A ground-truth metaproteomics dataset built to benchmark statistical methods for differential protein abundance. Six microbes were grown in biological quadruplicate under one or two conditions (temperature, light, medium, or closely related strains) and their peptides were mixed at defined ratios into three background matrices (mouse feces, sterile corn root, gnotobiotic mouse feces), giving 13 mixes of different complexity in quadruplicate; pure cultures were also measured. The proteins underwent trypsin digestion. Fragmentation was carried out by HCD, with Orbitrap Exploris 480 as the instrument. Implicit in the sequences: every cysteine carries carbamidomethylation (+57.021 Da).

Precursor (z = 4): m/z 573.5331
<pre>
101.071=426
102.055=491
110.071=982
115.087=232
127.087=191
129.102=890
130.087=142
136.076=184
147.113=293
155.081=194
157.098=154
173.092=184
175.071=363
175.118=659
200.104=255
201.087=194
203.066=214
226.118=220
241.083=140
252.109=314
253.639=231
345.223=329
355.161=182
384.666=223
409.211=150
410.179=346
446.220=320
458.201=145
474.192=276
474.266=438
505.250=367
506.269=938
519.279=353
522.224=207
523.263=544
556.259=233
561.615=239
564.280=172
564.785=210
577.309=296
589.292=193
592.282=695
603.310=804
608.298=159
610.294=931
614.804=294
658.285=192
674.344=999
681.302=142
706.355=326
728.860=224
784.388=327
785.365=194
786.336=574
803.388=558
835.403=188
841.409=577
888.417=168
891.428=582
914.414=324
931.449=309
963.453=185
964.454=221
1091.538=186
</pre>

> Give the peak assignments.
101.071 → imm(Q)
102.055 → imm(E)
110.071 → imm(H)
136.076 → imm(Y)
173.092 → internal EA-28
175.118 → y1
201.087 → internal EA
226.118 → internal PQ
252.109 → b2
253.639 → y4^2
355.161 → internal PQE
409.211 → y3
410.179 → b4
505.250 → b5-18
506.269 → y4
523.263 → b5
577.309 → y5
592.282 → b6-18
610.294 → b6
614.804 → y10^2
706.355 → y6
728.860 → b13^2
784.388 → b14-18^2
835.403 → b8
841.409 → y14^2
963.453 → y8
964.454 → b9
1091.538 → y9

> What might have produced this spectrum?
HNASLSPQEVHKQEEAPYAR - almost certain
Likely co-fragmented peptide: DSDRPSQQEAEEAVR, 3+, precursor 572.93. Ions: b2 203.066, y3 345.223, b4 474.192, y4 474.266, y5 603.310, y6 674.344, b7 786.336, y7 803.388, y8 931.449